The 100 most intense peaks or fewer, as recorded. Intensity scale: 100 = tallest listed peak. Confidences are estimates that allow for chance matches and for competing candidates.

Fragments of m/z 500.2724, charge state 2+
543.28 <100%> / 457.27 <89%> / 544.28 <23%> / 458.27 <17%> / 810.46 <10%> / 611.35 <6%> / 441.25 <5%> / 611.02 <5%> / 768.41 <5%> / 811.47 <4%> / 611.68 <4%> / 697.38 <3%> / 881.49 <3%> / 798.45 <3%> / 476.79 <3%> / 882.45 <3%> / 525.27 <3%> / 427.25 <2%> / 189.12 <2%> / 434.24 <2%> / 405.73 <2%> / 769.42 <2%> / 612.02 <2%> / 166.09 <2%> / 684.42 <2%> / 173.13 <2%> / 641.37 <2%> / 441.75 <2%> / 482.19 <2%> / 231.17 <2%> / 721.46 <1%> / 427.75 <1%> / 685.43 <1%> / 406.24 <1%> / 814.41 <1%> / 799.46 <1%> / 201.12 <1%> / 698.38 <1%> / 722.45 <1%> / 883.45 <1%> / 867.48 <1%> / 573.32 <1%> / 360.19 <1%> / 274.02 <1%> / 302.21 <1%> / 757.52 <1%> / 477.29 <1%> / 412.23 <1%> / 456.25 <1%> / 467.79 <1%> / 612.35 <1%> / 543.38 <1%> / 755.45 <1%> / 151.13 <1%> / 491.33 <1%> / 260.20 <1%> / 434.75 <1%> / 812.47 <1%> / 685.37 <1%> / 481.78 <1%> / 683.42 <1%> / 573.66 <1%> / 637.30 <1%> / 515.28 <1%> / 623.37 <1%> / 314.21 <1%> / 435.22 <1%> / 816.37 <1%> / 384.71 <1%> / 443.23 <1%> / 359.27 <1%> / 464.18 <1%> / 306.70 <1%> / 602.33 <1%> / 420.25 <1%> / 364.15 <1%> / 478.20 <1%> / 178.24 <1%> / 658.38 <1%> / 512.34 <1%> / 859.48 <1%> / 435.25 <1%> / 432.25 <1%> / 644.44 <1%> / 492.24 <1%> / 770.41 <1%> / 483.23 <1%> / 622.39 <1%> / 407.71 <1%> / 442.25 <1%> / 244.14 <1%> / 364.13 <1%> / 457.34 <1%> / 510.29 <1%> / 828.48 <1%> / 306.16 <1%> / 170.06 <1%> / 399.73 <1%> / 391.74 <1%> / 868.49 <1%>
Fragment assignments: y2 +LV = 231.17; y4 +PE = 457.27; b2 +SL = 201.12; b5 +QDV = 543.28; b8 +PEL = 882.45; b5-H2O = 525.27; a2 = 173.13; a5 = 515.28; y4+i = 458.27; b5+i = 544.28; b8+i = 883.45
Best hit: SLQDVPELV
Conf.: 95%
Lower-ranked matches: n/a
Elemental formula: C44H74N10O16
Theoretical neutral mass: 998.5284 Da
Intensity explained: 65%
Protein: Refilin-B (RFLNB, Q8N5W9)
Residues: 6-14
Organism: Homo sapiens
Order not shown by the fragments: S1-L2, Q3-V5, P6-E7

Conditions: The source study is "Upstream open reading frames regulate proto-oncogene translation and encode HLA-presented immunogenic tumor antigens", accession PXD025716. Sample from Homo sapiens. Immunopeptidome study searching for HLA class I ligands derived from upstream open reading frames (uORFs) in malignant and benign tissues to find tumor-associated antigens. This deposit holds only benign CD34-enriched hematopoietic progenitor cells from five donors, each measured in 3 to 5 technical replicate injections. Sample conditions: material: CD34-enriched hematopoietic progenitor cells from mobilized blood; clinical group: benign (no hematological malignancy); extract: HLA class I peptides (W6/32 immunoaffinity); method: nano-LC-MS/MS, Orbitrap Fusion Lumos, CID, positive. Which protease was used? None; the peptides were measured undigested. Peptides were fragmented with CID.